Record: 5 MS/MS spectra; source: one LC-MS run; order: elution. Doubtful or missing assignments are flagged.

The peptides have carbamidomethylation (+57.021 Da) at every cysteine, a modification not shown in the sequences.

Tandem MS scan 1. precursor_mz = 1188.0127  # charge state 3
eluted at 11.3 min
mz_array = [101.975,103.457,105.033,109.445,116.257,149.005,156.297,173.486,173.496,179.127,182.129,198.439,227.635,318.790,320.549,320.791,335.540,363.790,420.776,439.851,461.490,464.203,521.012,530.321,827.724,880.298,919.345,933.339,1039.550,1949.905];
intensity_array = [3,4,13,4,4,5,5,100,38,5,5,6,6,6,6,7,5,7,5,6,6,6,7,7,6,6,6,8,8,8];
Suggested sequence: no confident match

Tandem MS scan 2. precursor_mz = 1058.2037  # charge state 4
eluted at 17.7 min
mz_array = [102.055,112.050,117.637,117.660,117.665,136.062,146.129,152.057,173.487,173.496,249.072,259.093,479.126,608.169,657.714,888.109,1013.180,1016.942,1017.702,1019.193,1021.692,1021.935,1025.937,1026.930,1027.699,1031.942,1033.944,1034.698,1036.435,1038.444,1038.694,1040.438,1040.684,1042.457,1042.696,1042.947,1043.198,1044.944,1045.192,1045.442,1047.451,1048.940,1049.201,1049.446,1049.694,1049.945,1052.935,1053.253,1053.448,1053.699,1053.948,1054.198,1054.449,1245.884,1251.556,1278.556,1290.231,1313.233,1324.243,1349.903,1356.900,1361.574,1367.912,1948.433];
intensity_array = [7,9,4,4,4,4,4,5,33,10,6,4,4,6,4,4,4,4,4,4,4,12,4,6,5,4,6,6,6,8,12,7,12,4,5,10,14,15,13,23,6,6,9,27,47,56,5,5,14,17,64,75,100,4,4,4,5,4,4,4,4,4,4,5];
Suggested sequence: unassigned

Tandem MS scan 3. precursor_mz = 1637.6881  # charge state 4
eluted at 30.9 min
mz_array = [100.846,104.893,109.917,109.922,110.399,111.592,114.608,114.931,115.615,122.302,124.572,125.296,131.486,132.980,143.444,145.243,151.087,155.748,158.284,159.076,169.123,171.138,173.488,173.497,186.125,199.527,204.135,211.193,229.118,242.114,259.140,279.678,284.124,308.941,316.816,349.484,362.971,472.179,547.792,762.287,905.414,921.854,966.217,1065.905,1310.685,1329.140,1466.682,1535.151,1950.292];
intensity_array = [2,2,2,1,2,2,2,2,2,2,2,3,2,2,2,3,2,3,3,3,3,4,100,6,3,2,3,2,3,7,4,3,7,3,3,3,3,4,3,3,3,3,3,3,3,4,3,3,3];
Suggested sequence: no peptide assigned

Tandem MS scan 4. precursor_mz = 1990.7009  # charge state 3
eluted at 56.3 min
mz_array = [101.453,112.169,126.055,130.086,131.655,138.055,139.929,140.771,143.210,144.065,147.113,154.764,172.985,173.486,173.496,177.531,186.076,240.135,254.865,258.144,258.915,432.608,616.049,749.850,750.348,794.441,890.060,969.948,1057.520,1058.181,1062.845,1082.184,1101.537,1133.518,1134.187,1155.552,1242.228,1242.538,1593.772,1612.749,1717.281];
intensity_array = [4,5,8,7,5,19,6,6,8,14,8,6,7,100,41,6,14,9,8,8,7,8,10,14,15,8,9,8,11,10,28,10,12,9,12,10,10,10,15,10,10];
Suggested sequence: unknown

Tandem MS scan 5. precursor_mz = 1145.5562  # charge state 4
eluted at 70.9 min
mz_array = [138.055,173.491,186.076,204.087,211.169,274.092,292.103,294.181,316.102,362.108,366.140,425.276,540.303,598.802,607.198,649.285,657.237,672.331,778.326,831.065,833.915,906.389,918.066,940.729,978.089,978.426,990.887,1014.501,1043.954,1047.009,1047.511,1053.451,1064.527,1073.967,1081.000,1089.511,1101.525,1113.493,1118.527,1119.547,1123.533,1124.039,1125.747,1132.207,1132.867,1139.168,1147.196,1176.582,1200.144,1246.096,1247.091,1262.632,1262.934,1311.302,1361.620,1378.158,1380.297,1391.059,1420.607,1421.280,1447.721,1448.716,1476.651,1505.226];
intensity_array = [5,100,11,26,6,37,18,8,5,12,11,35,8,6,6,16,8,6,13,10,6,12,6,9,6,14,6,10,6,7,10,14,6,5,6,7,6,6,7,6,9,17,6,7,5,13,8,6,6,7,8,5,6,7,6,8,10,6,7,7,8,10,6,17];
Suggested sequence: no peptide assigned

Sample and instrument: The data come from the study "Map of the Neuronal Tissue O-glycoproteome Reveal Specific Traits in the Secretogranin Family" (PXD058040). The biological material was derived from Homo sapiens. Sample conditions: strain: SH-SY5Y; material: conditioned culture medium (secretome); genotype: wild type; medium: serum-free RPMI. The sample was digested using trypsin. Instrument used: Orbitrap Fusion. Fragmentation used: HCD.